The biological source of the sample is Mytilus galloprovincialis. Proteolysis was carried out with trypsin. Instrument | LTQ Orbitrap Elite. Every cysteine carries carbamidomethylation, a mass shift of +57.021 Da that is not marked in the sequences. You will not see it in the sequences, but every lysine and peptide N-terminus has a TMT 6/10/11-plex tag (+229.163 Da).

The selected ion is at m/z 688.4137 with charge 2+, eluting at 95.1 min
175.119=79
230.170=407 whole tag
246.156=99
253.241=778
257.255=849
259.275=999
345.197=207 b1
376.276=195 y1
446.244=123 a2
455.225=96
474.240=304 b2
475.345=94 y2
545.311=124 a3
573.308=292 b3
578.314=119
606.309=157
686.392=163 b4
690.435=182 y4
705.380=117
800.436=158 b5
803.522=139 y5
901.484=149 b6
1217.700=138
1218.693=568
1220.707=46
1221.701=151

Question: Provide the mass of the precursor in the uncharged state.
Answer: First m/z − 1.00728, then × 2: 1374.813 Da.

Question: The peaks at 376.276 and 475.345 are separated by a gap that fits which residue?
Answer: A residue mass of 99.068, that of valine (V), matches the observed gap of 99.069.

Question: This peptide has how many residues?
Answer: Residues: 8.

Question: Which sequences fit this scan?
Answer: DEVINTVK
Estimated probability: 99%

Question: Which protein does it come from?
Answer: Methyltransferase (MGAL_10B032169, A0A8B6D8H7), residues 181 to 188.